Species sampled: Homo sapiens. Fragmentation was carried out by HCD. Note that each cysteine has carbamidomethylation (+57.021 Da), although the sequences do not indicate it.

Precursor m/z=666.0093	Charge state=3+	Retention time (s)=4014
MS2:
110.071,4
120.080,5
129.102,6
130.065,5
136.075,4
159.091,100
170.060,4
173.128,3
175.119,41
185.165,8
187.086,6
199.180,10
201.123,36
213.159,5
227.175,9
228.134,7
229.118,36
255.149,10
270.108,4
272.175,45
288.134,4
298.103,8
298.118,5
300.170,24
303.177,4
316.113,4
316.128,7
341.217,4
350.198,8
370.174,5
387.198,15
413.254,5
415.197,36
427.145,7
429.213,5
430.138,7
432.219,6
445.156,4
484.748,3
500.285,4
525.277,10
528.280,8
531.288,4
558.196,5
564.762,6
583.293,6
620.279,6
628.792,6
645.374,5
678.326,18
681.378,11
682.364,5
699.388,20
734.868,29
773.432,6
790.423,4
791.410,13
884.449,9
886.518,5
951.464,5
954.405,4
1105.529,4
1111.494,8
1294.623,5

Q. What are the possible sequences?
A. VEWIIVQCGPDVGRPDR
Confidence in the match: 0.99

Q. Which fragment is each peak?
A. immonium W (159.091); y1 (175.119); IV-CO internal (185.165); II-CO internal (199.180); a2 (201.123); IV internal (213.159); II internal (227.175); VQ internal (228.134); b2 (229.118); GPD internal (270.108); WI-CO internal (272.175); EW-CO internal (288.134); EW-H2O internal (298.118); WI internal (300.170); EW internal (316.128); IVQ internal (341.217); y6++ (350.198); y3-NH3 (370.174); y3 (387.198); WII internal (413.254); b3 (415.197); EWI internal (429.213); CGPD internal (430.138); y9++ (484.748); a4 (500.285); PDVGR internal (525.277); b4 (528.280); y10++ (564.762); y5-NH3 (583.293); y11-NH3++ (620.279); y11++ (628.792); y12++ (678.326); y6-H2O (681.378); y6-NH3 (682.364); y6 (699.388); y13++ (734.868); y14++ (791.410); y15++ (884.449); y9-NH3 (951.464); y10-NH3 (1111.494)

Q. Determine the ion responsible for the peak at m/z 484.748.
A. m/z 484.748 is labelled y9++, which refers to the last 9 residues (GPDVGRPDR), charge 2+.

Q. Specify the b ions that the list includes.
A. b2, b3 and b4.

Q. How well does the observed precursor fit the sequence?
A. That is an error of +3.2 ppm, since the calculated m/z is 666.0072.

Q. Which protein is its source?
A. Transgelin (TAGLN, Q01995), residues 31 to 47.